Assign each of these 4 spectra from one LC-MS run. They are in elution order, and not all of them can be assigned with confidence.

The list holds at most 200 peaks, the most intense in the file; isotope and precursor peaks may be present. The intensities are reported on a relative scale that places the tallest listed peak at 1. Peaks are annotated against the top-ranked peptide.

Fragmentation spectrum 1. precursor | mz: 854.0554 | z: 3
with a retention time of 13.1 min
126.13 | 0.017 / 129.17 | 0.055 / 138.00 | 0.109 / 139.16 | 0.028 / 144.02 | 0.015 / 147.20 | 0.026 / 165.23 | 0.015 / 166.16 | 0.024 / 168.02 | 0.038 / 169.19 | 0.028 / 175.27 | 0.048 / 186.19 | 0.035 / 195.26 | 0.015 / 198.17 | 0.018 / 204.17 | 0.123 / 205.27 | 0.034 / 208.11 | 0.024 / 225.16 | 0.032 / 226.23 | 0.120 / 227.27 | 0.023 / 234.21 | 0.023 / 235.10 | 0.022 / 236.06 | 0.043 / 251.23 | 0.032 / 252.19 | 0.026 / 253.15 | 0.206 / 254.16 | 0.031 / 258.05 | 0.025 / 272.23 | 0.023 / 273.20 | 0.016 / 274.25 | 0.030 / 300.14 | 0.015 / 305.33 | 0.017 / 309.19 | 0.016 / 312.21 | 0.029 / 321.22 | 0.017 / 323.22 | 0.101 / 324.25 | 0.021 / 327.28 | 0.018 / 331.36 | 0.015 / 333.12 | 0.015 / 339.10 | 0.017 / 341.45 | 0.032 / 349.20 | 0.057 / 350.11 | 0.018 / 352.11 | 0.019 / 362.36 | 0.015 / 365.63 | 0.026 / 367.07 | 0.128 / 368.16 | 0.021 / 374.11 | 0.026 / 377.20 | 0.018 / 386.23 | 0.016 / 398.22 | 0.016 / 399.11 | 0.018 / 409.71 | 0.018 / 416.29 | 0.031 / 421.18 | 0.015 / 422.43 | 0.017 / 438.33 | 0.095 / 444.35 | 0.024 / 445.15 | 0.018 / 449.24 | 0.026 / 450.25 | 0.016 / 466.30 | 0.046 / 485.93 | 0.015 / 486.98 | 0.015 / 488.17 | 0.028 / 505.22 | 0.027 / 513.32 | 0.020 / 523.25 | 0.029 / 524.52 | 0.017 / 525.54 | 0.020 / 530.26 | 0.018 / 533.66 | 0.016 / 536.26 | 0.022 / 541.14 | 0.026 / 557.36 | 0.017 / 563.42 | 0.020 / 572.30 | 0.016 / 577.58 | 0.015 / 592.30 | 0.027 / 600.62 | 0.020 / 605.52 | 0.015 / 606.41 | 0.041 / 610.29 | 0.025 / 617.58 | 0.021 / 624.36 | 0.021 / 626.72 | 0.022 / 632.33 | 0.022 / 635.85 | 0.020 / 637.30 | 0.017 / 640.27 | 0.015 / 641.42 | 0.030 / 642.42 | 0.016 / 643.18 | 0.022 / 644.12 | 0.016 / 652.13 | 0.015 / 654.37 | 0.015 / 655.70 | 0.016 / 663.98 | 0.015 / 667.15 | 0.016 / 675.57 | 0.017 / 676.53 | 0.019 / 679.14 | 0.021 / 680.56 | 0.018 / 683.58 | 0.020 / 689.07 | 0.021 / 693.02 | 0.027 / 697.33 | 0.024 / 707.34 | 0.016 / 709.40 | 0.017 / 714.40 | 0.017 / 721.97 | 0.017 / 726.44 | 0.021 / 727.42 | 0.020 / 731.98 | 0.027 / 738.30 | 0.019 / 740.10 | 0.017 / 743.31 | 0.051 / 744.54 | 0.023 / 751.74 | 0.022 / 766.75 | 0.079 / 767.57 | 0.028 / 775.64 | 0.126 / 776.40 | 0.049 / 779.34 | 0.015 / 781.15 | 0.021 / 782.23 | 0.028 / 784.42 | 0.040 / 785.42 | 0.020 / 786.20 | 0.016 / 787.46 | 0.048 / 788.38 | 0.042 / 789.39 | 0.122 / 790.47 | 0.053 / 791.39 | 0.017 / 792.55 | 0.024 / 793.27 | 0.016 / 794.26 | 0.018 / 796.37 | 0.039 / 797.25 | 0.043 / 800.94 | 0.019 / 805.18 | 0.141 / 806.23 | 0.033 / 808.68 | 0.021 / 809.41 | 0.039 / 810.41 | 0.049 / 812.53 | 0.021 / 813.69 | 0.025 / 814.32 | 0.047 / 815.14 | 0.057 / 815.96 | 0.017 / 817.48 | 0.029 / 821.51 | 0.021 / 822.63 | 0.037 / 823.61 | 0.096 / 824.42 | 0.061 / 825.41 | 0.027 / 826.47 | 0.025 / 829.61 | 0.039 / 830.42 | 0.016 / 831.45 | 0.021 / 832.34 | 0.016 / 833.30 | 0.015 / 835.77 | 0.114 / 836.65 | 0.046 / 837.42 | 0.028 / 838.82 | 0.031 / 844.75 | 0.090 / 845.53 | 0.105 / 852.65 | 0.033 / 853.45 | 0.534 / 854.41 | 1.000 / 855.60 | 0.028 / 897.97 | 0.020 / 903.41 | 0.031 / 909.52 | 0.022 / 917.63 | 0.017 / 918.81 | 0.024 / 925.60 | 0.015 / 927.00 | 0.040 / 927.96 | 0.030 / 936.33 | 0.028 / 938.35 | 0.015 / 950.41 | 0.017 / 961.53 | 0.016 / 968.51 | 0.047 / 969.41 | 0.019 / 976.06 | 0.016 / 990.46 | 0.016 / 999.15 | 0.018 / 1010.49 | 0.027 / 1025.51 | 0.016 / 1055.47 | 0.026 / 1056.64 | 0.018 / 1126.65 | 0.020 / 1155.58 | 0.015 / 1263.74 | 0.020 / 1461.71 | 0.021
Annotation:
147.20 y1+ +K
377.20 y3+ +TE
505.22 y4+ +Q
606.41 y5+ +T
743.31 y6+ +H
968.51 y8+ +PQ
1055.47 y9+ +S
1126.65 y10+ +A
632.33 y11++ +H
1461.71 y13+ +PT
976.06 y17++
253.15 b2+ +DH
367.07 b3+ +N
466.30 b4+ +V
523.25 b5+ +G
610.29 b6+ +S
707.34 b7+ +P
845.53 b16++
909.52 b17++ +Q
640.27 b12-H2O++
339.10 a3+
821.51 precursor-H3PO4+++
368.16 b3+ isotope
969.41 y8+ isotope
1056.64 y9+ isotope
Candidate: DHNVGSPPKS[Phospho]PTHASPQHTQTEK (confidence 50%) or DHNVGS[Phospho]PPKSPTHASPQHTQTEK (confidence 35%)

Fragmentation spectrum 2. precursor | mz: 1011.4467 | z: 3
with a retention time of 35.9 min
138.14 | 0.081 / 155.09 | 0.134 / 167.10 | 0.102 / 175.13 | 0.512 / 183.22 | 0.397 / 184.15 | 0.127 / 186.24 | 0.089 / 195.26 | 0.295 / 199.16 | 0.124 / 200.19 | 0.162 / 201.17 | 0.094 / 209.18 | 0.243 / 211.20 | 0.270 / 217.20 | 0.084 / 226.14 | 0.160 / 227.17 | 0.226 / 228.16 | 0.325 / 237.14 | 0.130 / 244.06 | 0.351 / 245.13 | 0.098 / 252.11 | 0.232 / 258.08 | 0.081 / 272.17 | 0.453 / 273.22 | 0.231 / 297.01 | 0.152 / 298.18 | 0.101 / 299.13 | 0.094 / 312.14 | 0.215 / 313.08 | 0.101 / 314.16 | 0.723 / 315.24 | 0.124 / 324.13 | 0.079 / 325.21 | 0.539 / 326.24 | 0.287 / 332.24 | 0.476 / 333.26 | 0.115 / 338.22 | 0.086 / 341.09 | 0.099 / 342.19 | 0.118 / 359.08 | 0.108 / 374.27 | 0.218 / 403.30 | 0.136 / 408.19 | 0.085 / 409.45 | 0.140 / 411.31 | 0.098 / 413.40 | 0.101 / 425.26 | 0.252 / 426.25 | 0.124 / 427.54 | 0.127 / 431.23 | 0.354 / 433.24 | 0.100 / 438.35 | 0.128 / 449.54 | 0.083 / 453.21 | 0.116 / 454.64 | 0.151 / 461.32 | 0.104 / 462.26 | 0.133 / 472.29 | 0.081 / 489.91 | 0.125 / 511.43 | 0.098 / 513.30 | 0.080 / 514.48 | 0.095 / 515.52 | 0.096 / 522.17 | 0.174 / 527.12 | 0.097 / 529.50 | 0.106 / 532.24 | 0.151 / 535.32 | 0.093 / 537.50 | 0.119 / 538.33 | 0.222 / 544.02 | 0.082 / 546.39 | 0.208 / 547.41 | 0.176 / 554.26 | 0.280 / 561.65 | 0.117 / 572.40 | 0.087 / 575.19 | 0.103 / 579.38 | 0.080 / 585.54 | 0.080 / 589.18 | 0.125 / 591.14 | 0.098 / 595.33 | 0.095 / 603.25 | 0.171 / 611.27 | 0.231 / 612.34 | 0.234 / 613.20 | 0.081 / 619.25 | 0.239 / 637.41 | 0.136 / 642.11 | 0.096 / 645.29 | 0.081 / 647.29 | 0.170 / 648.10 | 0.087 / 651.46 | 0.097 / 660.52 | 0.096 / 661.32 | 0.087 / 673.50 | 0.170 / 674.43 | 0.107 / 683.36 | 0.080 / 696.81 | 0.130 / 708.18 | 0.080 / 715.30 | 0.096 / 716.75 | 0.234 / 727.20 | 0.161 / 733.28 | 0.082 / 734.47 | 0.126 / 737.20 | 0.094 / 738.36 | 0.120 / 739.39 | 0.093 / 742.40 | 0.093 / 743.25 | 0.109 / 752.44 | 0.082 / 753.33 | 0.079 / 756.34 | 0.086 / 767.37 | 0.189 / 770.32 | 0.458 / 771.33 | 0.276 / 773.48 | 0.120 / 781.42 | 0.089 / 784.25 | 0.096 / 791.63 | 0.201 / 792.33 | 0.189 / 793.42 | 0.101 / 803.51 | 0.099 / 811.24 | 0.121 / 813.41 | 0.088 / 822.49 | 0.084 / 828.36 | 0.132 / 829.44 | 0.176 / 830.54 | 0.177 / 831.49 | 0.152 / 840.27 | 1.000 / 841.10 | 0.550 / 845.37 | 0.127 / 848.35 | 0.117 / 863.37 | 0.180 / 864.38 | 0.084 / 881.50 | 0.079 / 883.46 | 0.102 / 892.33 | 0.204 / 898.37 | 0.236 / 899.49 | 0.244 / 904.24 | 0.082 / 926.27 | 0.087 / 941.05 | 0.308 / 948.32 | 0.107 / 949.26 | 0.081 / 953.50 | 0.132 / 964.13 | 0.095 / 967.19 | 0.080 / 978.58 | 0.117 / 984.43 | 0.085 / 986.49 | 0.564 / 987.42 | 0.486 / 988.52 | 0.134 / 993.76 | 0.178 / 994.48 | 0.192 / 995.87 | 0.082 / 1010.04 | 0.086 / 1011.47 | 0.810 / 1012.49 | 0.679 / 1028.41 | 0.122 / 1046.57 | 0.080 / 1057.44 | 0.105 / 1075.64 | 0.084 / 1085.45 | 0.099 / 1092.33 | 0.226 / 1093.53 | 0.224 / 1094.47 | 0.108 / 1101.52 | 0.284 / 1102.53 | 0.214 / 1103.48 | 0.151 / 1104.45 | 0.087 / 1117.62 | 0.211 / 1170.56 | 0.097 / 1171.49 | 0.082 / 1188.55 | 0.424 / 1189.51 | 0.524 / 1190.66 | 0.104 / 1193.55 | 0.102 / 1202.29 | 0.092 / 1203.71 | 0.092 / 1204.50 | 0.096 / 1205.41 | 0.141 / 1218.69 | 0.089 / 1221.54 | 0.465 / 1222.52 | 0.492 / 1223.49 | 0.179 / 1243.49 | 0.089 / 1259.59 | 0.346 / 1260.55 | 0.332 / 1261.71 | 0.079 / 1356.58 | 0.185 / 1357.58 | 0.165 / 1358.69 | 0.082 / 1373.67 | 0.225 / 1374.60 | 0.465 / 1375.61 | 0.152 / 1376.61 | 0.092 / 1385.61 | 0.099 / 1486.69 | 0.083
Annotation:
175.13 y1+ +R
312.14 y2+ +H
425.26 y3+ +L
554.26 y4+ +E
683.36 y5+ +E
770.32 y6+ +S
899.49 y7+ +E
986.49 y8+ +S
1101.52 y9+ +D
1188.55 y10+ +S
1259.59 y11+ +A
1373.67 y12+ +N
1486.69 y13+ +L
332.24 b3+ +GHH
431.23 b4+ +V
532.24 b5+ +T
647.29 b6+ +D
324.13 b6++
863.37 b8+ +SE
1221.54 b11+ +NDE
773.48 b14++ +PLN
752.44 y6-H2O+
881.50 y7-H2O+
1170.56 y10-H2O+
1356.58 y12-NH3+
314.16 b3-H2O+
845.37 b8-H2O+
1204.50 b11-NH3+
648.10 b6+ isotope
771.33 y6+ isotope
864.38 b8+ isotope
1102.53 y9+ isotope
1260.55 y11+ isotope
1357.58 y12-NH3+ isotope
Candidate: GHHVTDSENDEPLNLNASDSESEELHR as its M+1 isotope (confidence 95%)
Elemental formula: C122H187N39O52 | Bonds covered: 19 of 26

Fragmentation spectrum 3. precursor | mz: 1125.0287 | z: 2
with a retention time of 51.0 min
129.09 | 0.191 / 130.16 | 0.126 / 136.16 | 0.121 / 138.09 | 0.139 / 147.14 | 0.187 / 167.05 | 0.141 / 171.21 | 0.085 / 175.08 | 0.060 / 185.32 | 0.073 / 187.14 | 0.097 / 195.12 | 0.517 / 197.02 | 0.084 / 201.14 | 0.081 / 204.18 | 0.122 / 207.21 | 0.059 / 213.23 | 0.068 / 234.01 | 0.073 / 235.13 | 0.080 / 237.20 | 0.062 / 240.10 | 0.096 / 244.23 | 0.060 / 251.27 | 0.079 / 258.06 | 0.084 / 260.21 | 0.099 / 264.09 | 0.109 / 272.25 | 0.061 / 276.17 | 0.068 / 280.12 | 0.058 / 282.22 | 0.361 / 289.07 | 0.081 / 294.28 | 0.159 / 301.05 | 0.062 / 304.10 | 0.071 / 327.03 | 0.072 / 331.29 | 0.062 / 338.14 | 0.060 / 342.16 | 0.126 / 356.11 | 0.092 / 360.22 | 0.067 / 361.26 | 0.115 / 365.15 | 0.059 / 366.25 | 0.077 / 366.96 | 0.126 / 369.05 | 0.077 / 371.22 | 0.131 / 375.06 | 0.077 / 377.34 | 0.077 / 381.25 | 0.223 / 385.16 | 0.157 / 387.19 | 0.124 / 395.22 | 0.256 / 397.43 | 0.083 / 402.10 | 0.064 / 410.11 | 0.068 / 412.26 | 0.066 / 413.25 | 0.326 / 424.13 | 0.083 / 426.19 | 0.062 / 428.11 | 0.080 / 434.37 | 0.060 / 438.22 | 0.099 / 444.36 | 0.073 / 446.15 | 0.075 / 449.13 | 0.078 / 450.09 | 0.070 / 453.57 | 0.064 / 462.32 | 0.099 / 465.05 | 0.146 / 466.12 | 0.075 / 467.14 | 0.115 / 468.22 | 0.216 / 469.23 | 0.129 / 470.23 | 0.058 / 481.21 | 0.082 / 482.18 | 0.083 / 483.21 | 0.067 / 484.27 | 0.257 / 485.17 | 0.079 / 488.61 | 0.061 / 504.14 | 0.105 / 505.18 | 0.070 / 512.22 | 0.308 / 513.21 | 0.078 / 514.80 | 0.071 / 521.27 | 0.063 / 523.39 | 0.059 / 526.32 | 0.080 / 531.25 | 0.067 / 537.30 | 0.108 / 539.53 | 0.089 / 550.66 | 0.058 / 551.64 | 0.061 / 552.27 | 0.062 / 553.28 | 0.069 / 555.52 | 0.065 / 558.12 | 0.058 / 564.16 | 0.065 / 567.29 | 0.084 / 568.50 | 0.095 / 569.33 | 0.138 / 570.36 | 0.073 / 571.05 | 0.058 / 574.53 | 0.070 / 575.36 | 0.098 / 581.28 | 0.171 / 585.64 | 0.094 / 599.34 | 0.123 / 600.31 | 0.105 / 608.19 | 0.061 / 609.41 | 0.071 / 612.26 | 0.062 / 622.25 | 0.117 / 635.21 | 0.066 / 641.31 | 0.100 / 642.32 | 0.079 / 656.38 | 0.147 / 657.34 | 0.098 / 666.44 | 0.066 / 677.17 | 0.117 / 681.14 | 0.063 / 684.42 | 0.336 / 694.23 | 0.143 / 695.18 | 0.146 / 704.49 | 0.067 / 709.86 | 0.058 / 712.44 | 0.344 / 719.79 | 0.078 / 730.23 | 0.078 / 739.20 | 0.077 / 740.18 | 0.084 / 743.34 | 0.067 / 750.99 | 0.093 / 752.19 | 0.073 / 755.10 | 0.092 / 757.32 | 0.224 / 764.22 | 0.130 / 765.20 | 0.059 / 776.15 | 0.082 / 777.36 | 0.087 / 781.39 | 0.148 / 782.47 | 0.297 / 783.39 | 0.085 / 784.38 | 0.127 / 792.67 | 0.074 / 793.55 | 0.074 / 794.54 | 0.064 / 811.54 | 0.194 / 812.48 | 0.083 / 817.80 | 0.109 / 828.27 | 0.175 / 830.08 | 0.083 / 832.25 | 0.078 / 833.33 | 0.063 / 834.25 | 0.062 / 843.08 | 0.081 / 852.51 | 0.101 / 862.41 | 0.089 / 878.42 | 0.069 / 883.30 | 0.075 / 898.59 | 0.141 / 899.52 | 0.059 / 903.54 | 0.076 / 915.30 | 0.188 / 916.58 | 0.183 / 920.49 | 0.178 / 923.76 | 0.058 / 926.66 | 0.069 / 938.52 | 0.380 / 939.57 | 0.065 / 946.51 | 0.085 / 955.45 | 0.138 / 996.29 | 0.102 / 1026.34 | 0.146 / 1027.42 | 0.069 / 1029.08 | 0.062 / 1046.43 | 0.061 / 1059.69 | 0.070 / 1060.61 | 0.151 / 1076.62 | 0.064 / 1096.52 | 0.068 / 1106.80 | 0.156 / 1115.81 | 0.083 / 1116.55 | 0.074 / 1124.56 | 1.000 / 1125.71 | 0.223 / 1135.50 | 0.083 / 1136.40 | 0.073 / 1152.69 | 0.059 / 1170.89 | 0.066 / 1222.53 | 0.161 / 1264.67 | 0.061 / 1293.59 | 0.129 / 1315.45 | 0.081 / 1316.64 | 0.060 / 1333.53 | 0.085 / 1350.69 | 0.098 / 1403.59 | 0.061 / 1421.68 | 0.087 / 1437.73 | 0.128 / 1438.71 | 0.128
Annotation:
147.14 y1+ +K
294.28 y2+ +F
381.25 y3+ +S
468.22 y4+ +S
569.33 y5+ +T
656.38 y6+ +S
757.32 y7+ +T
828.27 y8+ +A
915.30 y9+ +S
1135.50 y11+ +GY
1222.53 y12+ +S
1293.59 y13+ +A
1350.69 y14+ +G
1437.73 y15+ +S
195.12 b2+ +HG
282.22 b3+ +S
413.25 b4+ +M
512.22 b5+ +V
599.34 b6+ +S
712.44 b7+ +L
811.54 b8+ +V
898.59 b9+ +S
955.45 b10+ +G
129.09 y1-H2O+
264.09 b3-H2O+
395.22 b4-H2O+
581.28 b6-H2O+
167.05 a2+
385.16 a4+
484.27 a5+
684.42 a7+
1333.53 b14+ or y14-NH3+
1115.81 precursor-H2O++
136.16 imm(Y)
513.21 b5+ isotope
812.48 b8+ isotope
899.52 b9+ isotope
1136.40 y11+ isotope
1438.71 y15+ isotope
Candidate: HGSMVSLVSGASGYSATSTSSFK as its M+1 isotope (confidence 99%)
Elemental formula: C95H150N26O35S | Bonds covered: 20 of 22

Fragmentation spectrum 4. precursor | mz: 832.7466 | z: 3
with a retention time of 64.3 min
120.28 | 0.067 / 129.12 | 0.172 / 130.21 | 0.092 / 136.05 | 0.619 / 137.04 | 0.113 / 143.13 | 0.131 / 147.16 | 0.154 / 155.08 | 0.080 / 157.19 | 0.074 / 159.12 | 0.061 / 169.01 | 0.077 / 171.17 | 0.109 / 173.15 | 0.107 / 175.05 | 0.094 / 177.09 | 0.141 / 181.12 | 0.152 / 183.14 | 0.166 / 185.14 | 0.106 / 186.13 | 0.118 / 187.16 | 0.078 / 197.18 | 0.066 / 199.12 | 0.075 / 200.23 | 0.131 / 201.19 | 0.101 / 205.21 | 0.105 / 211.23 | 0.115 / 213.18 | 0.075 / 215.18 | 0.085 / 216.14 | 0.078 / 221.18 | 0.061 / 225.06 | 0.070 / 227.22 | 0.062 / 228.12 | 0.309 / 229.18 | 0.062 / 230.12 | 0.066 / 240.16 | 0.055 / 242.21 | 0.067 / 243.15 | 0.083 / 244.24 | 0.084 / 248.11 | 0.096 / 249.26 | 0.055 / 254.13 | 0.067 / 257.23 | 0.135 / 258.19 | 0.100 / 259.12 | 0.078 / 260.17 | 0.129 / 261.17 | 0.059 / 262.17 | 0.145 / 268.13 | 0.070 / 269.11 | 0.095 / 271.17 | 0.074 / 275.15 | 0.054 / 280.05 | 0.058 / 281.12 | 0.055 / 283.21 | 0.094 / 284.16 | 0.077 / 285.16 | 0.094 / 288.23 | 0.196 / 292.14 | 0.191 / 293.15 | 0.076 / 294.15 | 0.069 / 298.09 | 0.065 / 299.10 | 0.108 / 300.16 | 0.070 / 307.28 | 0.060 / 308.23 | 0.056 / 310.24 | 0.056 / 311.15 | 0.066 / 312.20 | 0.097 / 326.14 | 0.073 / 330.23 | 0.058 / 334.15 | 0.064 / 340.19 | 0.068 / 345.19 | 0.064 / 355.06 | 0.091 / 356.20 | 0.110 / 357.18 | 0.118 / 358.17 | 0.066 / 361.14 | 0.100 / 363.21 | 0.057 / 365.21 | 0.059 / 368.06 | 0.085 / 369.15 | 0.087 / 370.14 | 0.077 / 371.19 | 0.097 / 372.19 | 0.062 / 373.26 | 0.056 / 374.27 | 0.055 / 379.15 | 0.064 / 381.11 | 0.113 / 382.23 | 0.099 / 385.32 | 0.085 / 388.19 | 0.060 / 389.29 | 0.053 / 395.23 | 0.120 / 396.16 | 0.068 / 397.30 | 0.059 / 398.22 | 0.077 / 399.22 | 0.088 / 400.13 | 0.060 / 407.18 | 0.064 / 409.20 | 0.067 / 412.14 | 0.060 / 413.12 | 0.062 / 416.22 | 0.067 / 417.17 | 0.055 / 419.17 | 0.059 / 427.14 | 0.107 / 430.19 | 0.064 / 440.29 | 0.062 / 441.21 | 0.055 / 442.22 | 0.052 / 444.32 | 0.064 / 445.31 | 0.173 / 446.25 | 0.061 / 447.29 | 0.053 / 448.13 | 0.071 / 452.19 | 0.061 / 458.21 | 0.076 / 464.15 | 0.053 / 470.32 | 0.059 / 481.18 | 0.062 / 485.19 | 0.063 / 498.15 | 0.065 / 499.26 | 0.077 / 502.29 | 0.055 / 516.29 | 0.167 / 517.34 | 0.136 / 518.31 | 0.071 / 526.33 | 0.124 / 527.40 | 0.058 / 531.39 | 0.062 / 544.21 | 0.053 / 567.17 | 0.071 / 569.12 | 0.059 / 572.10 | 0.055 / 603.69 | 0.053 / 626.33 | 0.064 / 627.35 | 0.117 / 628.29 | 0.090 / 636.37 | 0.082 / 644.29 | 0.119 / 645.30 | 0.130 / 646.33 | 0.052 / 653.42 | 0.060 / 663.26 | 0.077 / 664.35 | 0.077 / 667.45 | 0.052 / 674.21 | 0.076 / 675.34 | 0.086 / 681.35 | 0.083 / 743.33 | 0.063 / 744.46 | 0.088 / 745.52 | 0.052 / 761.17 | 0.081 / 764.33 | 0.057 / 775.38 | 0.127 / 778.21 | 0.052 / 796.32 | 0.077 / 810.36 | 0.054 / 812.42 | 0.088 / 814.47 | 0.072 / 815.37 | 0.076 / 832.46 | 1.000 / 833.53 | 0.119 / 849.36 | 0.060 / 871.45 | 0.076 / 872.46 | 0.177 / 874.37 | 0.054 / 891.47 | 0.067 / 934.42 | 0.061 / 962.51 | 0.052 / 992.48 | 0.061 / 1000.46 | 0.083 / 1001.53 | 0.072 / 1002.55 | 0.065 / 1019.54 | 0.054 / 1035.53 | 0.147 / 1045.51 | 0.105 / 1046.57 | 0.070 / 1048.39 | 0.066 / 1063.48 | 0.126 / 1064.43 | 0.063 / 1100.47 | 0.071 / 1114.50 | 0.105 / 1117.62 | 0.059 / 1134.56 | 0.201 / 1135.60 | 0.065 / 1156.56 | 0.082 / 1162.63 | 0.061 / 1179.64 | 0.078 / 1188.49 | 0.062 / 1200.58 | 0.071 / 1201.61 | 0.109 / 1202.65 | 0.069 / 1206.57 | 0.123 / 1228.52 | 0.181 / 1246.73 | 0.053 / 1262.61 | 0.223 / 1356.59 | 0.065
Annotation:
147.16 y1+ +K
248.11 y2+ +T
395.23 y3+ +F
526.33 y4+ +M
663.26 y5+ +H
810.36 y6+ +F
1206.57 y10+
228.12 b2+ +LN
299.10 b3+ +A
627.35 b6+ +TNI
891.47 b8+ +E[Cation:Na]L
962.51 b9+ +A
1063.48 b10+ +T
1162.63 b11+ +V
1035.53 y8-NH3+ or a10+
527.40 y4+ isotope
1064.43 b10+ isotope
Candidate: LNATNIELATVQPGQNFHMFTK with a sodium ion in place of a proton (+21.982 Da) (unlocalised) (confidence 40%)

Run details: The sample analysed here came from Homo sapiens. Experimental condition: run type: fraction series; strain: HCCLM3; material: cultured cells; health: hepatocellular carcinoma; medium: DMEM with 10% fetal bovine serum; extract: whole-cell lysate tryptic peptides, high-pH reversed-phase fractionated; fraction: 1. Cleaved with trypsin. Setup: Q Exactive HF, HCD. Fragment m/z values are accurate only to about 0.5.